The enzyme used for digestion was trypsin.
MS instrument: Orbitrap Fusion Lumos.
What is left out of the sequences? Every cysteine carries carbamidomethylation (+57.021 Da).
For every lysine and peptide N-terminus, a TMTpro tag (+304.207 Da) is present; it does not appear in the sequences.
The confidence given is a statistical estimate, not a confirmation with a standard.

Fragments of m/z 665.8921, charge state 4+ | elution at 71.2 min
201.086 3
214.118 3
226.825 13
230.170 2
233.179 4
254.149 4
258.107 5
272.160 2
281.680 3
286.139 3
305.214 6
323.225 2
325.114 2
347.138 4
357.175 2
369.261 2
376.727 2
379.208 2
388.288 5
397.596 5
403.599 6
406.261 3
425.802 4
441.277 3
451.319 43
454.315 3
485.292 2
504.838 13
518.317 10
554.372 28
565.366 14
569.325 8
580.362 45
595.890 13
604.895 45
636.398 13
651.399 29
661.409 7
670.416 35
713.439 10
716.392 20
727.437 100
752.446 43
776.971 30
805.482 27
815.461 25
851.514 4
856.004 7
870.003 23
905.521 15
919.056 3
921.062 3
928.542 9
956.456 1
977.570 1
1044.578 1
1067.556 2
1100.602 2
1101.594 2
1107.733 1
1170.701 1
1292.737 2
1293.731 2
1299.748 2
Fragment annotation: 451.319 is y1 +K, 580.362 is y2 +E, 651.399 is y3 +A, 752.446 is y4 +T, 376.727 is y4²⁺, 851.514 is y5 +V, 369.261 is b1²⁺ +K, 425.802 is b2²⁺ +I, 454.315 is b3²⁺ +G, 504.838 is b4²⁺ +T, 1107.733 is b5 +V, 554.372 is b5²⁺, 604.895 is b6²⁺ +T, 670.416 is b7²⁺ +M, 727.437 is b8²⁺ +N, 776.971 is b9²⁺ +V, 805.482 is b10²⁺ +G, 870.003 is b11²⁺ +E, 905.521 is b12²⁺ +A, 281.680 is y2-H2O²⁺, 595.890 is b6-H2O²⁺, 661.409 is b7-H2O²⁺, 201.086 is int EA, 214.118 is int NV, 254.149 is int IGT-H2O, 258.107 is int GEA, 272.160 is int IGT, 286.139 is int VGE, 347.138 is int TMN, 357.175 is int VGEA, 305.214 is whole tag
Top candidate: KIGTVTMNVGEAVTAEK
Match confidence: very strong
Could also be: none close
Elemental formula: C98[13C]21H205N23[15N]6O35S; Calculated monoisotopic mass: 2659.5400 Da; Error: -0.3 ppm; Intensity explained: 74%; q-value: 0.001; Protein: Large ribosomal subunit protein uL1 (rplA, Q6MJ04); Position in protein: 139-155; Taxon: Bdellovibrio bacteriovorus; Measured neutral mass: 2659.539 Da